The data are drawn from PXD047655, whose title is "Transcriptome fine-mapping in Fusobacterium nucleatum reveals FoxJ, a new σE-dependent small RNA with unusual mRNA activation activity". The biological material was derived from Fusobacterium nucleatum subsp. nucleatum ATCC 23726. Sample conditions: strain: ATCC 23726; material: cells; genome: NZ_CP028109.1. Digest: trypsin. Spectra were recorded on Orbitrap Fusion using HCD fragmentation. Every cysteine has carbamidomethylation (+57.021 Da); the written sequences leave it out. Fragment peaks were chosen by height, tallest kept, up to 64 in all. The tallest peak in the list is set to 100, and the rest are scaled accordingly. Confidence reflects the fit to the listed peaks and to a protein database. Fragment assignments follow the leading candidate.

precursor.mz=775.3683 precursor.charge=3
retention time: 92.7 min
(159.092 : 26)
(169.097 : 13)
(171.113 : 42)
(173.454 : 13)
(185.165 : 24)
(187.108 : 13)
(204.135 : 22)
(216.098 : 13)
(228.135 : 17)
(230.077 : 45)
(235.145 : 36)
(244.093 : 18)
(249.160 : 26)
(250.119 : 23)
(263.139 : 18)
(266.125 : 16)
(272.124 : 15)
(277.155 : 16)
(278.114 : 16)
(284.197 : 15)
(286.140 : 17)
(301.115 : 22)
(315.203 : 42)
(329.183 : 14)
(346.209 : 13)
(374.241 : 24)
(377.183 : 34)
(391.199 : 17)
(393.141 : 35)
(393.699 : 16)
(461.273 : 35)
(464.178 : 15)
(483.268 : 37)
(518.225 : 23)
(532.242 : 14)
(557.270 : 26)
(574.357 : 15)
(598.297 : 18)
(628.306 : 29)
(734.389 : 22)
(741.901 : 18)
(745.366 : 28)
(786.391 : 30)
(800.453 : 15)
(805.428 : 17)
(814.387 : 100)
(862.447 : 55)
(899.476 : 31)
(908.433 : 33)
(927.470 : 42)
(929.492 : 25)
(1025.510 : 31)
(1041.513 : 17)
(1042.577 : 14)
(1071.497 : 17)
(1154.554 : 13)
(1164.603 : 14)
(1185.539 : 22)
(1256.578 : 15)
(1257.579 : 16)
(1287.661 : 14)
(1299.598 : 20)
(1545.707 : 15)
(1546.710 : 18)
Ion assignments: {"imm. W": 159.092, "b2": 171.113, "y2-NH3": 187.108, "y2": 204.135, "GLG internal": 228.135, "y4": 374.241, "y5": 461.273, "b5": 557.270, "y6": 574.357, "b6": 628.306, "y7": 734.389, "a7": 786.391, "y8": 805.428, "b7": 814.387, "y9": 862.447, "a8": 899.476, "b8": 927.470, "y10": 1025.510, "b9": 1041.513, "y11": 1154.554, "b11": 1299.598}
Candidate sequences:
- LGRDDAWINEEYGACLSGLGK | 0.99
Mods: only the fixed ones; Formula: C100H154N28O34S; Monoisotopic mass: 2323.0903 Da; Mass error: -3.1 ppm; Matched intensity: 41%; Protein match: Tetratricopeptide repeat protein (HMPREF0397_0106, D5RA71); Location: 417-437; Measured neutral mass: 2323.083 Da; Residues whose order the peaks leave open: L1-G2, R3-D5, G18-L19, G20-K21